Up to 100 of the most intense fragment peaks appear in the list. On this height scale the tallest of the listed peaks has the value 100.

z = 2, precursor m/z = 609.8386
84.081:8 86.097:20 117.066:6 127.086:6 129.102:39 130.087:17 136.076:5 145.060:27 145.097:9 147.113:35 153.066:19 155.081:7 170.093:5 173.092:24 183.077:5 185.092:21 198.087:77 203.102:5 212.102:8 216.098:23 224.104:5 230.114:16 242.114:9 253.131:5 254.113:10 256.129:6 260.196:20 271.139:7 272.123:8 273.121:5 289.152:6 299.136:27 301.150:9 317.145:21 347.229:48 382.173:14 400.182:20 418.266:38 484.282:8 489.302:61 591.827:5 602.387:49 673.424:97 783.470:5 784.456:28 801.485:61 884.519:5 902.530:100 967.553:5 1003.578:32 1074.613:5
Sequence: GSATTQALAASIK [almost certain]
Modifications: none
Formula: C51H91N15O19
Precursor mass error: +0.9 ppm
Intensity explained: 88%
Cleavages seen: 11 of 12
Measured neutral mass: 1217.663 Da
Fragment annotation: 84.081 imm. K-NH3, 86.097 imm. L/I, 117.066 a2, 129.102 y1-H2O, 130.087 y1-NH3, 145.060 b2, 145.097 AT-CO internal, 147.113 y1, 155.081 AT-H2O internal, 173.092 AT internal, 185.092 TT-H2O internal, 198.087 b3-H2O, 203.102 TT internal, 212.102 TQ-H2O internal, 216.098 b3, 230.114 TQ internal, 260.196 y2, 289.152 a4, 299.136 b4-H2O, 301.150 TQA internal, 317.145 b4, 347.229 y3, 400.182 b5-H2O, 418.266 y4, 489.302 y5, 602.387 y6, 673.424 y7, 783.470 y8-H2O, 784.456 y8-NH3, 801.485 y8, 884.519 y9-H2O, 902.530 y9, 1003.578 y10, 1074.613 y11

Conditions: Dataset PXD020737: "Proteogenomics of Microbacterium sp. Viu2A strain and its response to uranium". Sampled organism(s): Microbacterium sp. The sample: strain: Viu2A. The proteins underwent trypsin digestion. Measurements were performed with Q Exactive HF as the instrument.